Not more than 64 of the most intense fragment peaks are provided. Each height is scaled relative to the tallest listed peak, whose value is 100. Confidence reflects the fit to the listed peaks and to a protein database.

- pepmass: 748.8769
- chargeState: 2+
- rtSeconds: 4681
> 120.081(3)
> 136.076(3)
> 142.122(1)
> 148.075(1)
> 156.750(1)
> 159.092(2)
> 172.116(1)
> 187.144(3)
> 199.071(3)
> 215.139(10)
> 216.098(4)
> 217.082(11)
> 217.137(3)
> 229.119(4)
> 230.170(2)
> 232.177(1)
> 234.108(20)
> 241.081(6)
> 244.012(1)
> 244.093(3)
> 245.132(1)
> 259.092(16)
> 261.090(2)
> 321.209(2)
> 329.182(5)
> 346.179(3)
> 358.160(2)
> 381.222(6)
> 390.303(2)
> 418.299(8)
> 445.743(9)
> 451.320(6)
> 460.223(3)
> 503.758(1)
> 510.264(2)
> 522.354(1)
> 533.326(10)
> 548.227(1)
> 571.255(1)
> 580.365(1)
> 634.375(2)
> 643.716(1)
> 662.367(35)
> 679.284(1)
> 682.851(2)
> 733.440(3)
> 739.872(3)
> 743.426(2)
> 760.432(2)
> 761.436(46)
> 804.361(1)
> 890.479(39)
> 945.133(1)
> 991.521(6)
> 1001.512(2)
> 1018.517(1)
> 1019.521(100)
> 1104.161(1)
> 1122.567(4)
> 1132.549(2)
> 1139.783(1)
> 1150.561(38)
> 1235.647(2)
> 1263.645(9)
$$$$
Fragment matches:
mz,ion
1019.521,b6
761.436,b4
890.479,b5
1150.561,b7
662.367,b3
234.108,y2
259.092,EE internal
217.082,y2-NH3
533.326,b2
215.139,LT internal
1263.645,b8
418.299,b1
241.081,EE-H2O internal
991.521,a6
329.182,y3-H2O
216.098,y2-H2O
229.119,EV internal
1122.567,a7
733.440,a4
739.872,precursor-H2O++
346.179,MLT internal
187.144,LT-CO internal
217.137,ML-CO internal
460.223,y4-H2O
634.375,a3
1132.549,b7-H2O
261.090,EM internal
743.426,b4-H2O
390.303,a1
1001.512,b6-H2O
1235.647,a8
358.160,EVE internal
245.132,ML internal
Plausible peptides:
  [TMTpro]-IDEVEEMLTN (99%)
PTMs: a TMTpro tag on the N-terminus | Chemical formula: C57[13C]7H106N12[15N]2O24S | Calculated mass: 1495.7401 Da | Error: -0.5 ppm | Intensity explained: 86% | Bonds covered: 8 of 9 | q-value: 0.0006 | Measured neutral mass: 1495.739 Da | Peptide ends: one end was not made by the enzyme | Order not shown by the fragments: T9-N10

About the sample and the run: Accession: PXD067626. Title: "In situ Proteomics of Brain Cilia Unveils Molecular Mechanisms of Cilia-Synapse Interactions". Sample source (organism): Mus musculus. Recorded for this sample: extract: streptavidin-enriched biotinylated proteins; fraction: fraction 2. Proteolysis was carried out with trypsin. Fragmented by HCD.